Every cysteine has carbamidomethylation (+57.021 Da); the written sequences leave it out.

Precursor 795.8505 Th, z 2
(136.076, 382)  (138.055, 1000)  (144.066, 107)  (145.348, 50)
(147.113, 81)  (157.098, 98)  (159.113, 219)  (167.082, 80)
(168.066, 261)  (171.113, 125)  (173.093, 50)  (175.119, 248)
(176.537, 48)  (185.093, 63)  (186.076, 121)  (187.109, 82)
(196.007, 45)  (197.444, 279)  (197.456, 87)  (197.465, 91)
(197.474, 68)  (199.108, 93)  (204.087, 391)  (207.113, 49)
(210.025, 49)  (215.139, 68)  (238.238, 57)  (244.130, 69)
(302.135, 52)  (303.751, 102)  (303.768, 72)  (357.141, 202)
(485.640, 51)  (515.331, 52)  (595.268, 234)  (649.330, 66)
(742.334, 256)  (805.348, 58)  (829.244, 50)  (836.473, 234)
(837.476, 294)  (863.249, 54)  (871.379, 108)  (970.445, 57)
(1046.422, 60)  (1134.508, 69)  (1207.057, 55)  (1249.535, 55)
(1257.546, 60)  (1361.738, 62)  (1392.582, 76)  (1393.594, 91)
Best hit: TPSGDYVEFPCYR
Posterior probability: 0.99
Monoisotopic mass: 1589.6820 Da | Share of listed intensity explained: 27% | Bonds covered: 6 of 12 | Protein: Polyunsaturated fatty acid 5-lipoxygenase (ALOX5, F6PM70) | Organism: Equus caballus | Observed mass: 1589.686 Da
Peak annotations:
136.076	Y immonium
171.113	a2
175.119	y1
199.108	b2
357.141	int PSGD
595.268	y4
742.334	y5
871.379	y6
970.445	y7
1392.582	y11
1393.594	y11 13C

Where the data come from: Organism of origin: Equus caballus. Experimental condition: material: dental pulp of cheek tooth; extract: guanidine hydrochloride extract. Proteolysis: trypsin. Measurements were performed with Q Exactive HF as the instrument.